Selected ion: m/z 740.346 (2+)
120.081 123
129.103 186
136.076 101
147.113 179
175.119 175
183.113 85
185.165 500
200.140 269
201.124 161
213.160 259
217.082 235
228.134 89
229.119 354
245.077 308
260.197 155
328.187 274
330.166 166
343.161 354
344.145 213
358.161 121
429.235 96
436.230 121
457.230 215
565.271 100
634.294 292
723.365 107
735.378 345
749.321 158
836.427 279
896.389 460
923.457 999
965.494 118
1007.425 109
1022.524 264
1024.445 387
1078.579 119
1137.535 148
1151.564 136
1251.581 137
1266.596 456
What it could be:
1. LDNLQFDGEWSR [very strong, 99%]
Modified residues: none | Elemental formula: C65H94N18O22 | Bonds covered: 7 of 11 | From protein: VWFA domain-containing protein (LOC116307829, A0A6P8J883) | Measured neutral mass: 1478.677 Da | Order taken from the database: L1-D2, G8-S11
Interpreted peaks: {"120.08": "F immonium", "175.12": "y1", "201.12": "a2", "229.12": "b2", "343.16": "b3", "634.29": "y5", "749.32": "y6", "896.39": "y7", "1007.43": "y8-17", "1024.45": "y8", "1137.54": "y9", "1251.58": "y10"}

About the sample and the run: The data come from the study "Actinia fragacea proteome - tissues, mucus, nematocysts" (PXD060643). The sample is from Actinia fragacea. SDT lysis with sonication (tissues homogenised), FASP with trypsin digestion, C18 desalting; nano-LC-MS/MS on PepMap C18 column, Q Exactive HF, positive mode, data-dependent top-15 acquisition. The sample: extract: SDT buffer protein extract, trypsin digest. Protease: trypsin. Acquired on Q Exactive HF with HCD.